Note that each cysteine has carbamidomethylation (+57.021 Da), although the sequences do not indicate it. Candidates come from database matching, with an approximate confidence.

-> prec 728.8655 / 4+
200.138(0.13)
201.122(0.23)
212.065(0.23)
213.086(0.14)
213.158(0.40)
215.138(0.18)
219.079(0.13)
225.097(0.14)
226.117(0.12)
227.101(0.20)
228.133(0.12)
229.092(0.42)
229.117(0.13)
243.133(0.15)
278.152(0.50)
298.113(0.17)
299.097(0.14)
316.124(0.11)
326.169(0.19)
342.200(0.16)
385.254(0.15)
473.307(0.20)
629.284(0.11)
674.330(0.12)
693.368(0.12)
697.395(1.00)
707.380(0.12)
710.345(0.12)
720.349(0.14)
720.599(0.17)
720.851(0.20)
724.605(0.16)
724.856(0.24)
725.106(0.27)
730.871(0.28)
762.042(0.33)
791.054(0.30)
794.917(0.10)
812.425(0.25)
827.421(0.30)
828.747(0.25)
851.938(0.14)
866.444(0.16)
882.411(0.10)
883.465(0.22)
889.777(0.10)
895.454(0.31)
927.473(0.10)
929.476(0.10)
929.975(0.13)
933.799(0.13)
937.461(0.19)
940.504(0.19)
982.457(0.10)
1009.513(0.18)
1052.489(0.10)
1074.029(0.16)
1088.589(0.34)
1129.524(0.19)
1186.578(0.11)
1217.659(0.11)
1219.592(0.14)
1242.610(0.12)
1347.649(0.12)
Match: NNSLLSHESEVNKLQEEGDRLIEMK, probability 99%
Modifications: none; Explained intensity: 41%; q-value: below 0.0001; Order taken from the database: E10-V11, E16-E23, M24-K25
Fragment annotation: 212.07 (b2-NH3); 229.09 (b2); 278.15 (y2); 298.11 (b3-H2O); 299.10 (b3-NH3); 316.12 (b3); 674.33 (y11²⁺); 724.61 (parent-NH3⁴⁺); 724.86 (parent-NH3⁴⁺ 13C); 725.11 (parent-NH3⁴⁺ 13C2); 730.87 (y12²⁺); 762.04 (y19³⁺); 791.05 (y20³⁺); 794.92 (y13²⁺); 828.75 (y21³⁺); 851.94 (y14²⁺); 866.44 (y22³⁺); 895.45 (y23³⁺); 982.46 (b9); 1009.51 (y17²⁺); 1074.03 (y18²⁺); 1219.59 (y10); 1242.61 (y21²⁺); 1347.65 (y11)

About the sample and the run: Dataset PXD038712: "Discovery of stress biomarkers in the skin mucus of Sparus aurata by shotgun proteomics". The sample analysed here came from Sparus aurata. Sample details: material: skin mucus; treatment: hypoxia. Enzyme: trypsin. Instrument of acquisition: Q Exactive.